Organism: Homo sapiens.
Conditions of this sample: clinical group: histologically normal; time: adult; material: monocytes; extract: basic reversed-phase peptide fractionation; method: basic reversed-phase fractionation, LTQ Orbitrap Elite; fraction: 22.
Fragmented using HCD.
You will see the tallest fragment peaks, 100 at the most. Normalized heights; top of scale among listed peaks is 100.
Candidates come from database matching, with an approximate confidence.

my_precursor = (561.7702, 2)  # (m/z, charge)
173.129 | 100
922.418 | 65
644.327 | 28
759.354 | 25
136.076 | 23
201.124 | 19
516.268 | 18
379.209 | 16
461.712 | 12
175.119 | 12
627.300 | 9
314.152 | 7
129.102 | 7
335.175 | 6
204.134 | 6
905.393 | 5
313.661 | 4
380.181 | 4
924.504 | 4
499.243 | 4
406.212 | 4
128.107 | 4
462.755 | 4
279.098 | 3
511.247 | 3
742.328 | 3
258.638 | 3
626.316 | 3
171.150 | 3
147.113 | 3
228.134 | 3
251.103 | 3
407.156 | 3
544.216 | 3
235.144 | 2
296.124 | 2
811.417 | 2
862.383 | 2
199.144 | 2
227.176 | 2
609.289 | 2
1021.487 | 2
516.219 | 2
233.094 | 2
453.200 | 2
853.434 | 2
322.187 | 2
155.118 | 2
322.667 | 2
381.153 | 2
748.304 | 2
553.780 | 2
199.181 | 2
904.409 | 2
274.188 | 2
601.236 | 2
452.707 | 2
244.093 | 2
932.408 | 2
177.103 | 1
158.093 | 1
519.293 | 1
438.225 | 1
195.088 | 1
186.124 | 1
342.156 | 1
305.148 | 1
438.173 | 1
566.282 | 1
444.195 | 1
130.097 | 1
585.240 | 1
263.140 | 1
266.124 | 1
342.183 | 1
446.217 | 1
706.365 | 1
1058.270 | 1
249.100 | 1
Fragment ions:
- 175.119: y1 +R
- 322.187: y2 +F
- 379.209: y3 +G
- 516.268: y4 +H
- 258.638: y4(2+)
- 644.327: y5 +Q
- 322.667: y5(2+)
- 759.354: y6 +D
- 380.181: y6(2+)
- 922.418: y7 +Y
- 461.712: y7(2+)
- 1021.487: y8 +V
- 511.247: y8(2+)
- 201.124: b2 +TV
- 158.093: y1-NH3
- 499.243: y4-NH3
- 627.300: y5-NH3
- 314.152: y5-NH3(2+)
- 742.328: y6-NH3
- 904.409: y7-H2O
- 905.393: y7-NH3
- 452.707: y7-H2O(2+)
- 453.200: y7-NH3(2+)
- 173.129: a2
- 195.088: int. HG
- 235.144: int. VY-CO
- 244.093: int. DQ
- 251.103: int. YD-CO
- 263.140: int. VY
- 266.124: int. QH
- 279.098: int. YD
- 342.156: int. HGF
- 381.153: int. DQH
- 407.156: int. YDQ
- 438.173: int. DQHG
- 544.216: int. YDQH
- 136.076: imm Y
Proposed peptide: TVYDQHGFR (99%)
PTMs: none; Molecular formula: C50H71N15O15; Monoisotopic mass: 1121.5254 Da; Explained intensity: 80%; Cleavages seen: 8 of 8; Protein: ADP-ribosylation factor-binding protein GGA1 (GGA1, Q9UJY5); Location: 516-524; Organism: Homo sapiens; Measured neutral mass: 1121.526 Da; Stretches of unproven order: none